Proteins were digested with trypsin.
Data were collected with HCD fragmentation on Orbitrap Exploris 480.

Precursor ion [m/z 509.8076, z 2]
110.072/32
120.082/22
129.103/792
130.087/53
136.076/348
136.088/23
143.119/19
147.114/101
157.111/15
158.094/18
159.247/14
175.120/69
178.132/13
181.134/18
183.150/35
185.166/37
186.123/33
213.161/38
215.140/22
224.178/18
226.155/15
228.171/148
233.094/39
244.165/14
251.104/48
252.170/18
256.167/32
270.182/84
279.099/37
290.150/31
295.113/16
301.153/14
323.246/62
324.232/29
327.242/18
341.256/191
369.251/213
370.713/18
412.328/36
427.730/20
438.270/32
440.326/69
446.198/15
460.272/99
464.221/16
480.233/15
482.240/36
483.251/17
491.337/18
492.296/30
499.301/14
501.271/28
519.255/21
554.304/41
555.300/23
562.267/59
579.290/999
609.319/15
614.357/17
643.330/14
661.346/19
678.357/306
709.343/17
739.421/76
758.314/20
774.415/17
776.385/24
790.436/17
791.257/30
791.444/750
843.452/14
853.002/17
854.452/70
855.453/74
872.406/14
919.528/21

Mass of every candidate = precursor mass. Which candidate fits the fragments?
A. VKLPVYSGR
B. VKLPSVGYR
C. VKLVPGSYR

Candidate C, VKLVPGSYR. Per candidate, the matched b and y ions number 8 for A, 7 for B and 11 for C.

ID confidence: high
Fragment annotation: immonium Y = 136.076 | y1-H2O = 157.111 | y1-NH3 = 158.094 | y1 = 175.120 | int. LV-CO = 185.166 | int. LV = 213.161 | b2 = 228.171 | int. SY-H2O = 233.094 | int. SY = 251.104 | y5(2+) = 290.150 | b3-H2O = 323.246 | b3-NH3 = 324.232 | b3 = 341.256 | a4 = 412.328 | b4 = 440.326 | y8(2+) = 460.272 | y4-H2O = 464.221 | y4 = 482.240 | y5-NH3 = 562.267 | y5 = 579.290 | y6 = 678.357 | y7-NH3 = 774.415 | y7 = 791.444 | y8 = 919.528